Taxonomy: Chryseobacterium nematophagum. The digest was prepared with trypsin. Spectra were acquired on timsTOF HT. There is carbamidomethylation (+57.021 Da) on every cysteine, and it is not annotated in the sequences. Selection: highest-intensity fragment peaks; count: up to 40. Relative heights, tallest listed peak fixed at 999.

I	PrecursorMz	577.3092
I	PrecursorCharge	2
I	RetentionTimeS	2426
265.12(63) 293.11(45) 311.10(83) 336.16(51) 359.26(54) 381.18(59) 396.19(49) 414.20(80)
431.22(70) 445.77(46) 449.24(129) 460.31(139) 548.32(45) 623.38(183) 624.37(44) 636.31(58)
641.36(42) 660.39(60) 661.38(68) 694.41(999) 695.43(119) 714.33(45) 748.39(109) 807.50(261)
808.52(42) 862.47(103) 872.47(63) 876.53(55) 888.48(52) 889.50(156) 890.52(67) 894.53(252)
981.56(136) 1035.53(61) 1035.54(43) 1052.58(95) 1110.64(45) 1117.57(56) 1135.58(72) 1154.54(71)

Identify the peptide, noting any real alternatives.
DGSSIAYTLVK - 0.99

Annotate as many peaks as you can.
int. YT at 265.12, int. IAYT at 449.24, y4 at 460.31, y5 at 623.38, y6 at 694.41, y7 at 807.50, y8-18 at 876.53, y8 at 894.53, y9 at 981.56

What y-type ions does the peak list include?
y4, y5, y6, y7, y8 and y9.

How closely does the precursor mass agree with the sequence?
Expected m/z 577.3086; deviation +1.0 ppm.